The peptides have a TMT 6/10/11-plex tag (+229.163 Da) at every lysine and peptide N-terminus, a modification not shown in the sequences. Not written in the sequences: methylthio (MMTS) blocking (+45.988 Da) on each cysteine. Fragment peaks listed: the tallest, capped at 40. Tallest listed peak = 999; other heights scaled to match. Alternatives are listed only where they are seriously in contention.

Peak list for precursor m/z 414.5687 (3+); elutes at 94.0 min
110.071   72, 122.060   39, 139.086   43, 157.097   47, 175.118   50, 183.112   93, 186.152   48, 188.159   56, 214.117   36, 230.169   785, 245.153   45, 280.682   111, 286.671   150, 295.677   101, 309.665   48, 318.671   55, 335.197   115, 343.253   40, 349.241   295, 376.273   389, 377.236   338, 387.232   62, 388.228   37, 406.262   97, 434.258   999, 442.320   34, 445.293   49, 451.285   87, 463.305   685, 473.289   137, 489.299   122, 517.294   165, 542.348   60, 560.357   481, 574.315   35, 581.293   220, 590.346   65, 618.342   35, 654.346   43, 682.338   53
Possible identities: {"FGM(ox)TPSK": 0.99}
PTMs: oxidation on M3 | Chemical formula: C50[13C]8H94N10[15N]2O15S | Precursor mass error: -3.9 ppm
Fragment matches:
110.071   72 (unassigned), 122.060   39 (unassigned), 139.086   43 (unassigned), 157.097   47 (unassigned), 175.118   50 (unassigned), 183.112   93 (unassigned), 186.152   48 (unassigned), 188.159   56 (unassigned), 214.117   36 (unassigned), 230.169   785 (tag ion), 245.153   45 (unassigned), 280.682   111 (y3^2), 286.671   150 (unassigned), 295.677   101 (unassigned), 309.665   48 (unassigned), 318.671   55 (unassigned), 335.197   115 (unassigned), 343.253   40 (unassigned), 349.241   295 (a1), 376.273   389 (y1), 377.236   338 (b1), 387.232   62 (unassigned), 388.228   37 (unassigned), 406.262   97 (a2), 434.258   999 (b2), 442.320   34 (unassigned), 445.293   49 (y2-H2O), 451.285   87 (unassigned), 463.305   685 (y2), 473.289   137 (unassigned), 489.299   122 (unassigned), 517.294   165 (b3-CH4SO), 542.348   60 (y3-H2O), 560.357   481 (y3), 574.315   35 (unassigned), 581.293   220 (b3), 590.346   65 (unassigned), 618.342   35 (b4-CH4SO), 654.346   43 (a4), 682.338   53 (b4)

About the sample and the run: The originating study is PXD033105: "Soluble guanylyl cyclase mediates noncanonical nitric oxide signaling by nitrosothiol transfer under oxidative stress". Organisms in this study: Mus musculus and Rattus norvegicus. The proteins had been digested by trypsin. The data come from Q Exactive HF.